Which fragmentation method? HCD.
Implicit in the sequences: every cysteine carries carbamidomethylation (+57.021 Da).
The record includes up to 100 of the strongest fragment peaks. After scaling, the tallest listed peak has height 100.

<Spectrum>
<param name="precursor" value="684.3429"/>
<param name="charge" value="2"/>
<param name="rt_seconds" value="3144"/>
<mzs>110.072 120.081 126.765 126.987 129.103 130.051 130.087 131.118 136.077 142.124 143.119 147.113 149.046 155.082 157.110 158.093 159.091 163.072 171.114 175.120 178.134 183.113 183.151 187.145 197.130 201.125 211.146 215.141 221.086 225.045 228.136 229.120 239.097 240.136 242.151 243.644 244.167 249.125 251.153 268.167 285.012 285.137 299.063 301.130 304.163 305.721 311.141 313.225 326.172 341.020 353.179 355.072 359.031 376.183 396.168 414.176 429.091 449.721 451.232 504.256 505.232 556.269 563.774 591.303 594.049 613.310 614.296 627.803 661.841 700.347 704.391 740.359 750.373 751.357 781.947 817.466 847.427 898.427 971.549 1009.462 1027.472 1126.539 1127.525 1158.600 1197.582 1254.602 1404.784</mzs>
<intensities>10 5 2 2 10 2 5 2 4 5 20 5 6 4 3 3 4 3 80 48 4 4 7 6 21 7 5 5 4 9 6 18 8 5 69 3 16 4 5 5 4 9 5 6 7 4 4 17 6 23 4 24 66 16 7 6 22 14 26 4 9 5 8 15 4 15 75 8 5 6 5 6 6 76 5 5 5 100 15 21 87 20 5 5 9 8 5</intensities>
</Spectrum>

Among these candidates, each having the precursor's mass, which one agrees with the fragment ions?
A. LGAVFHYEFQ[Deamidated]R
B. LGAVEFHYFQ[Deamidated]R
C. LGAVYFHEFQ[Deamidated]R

B: LGAVEFHYFQ[Deamidated]R. Matched b and y fragment ions: 11 for A, 16 for B and 11 for C.

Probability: 0.99
Fragment assignments: 110.072 imm(H), 120.081 imm(F), 136.077 imm(Y), 143.119 a2, 157.110 y1-H2O, 158.093 y1-NH3, 171.114 b2, 175.120 y1, 201.125 internal VE-CO, 228.136 internal GAV, 229.120 internal VE, 242.151 b3, 285.137 internal FH, 301.130 internal HY, 304.163 y2, 311.141 internal YF, 376.183 y5(2+), 449.721 y6(2+), 451.232 y3, 505.232 y7-H2O(2+), 563.774 y8(2+), 614.296 y4, 627.803 y10(2+), 751.357 y5, 898.427 y6, 1009.462 y7-H2O, 1027.472 y7, 1126.539 y8, 1197.582 y9, 1254.602 y10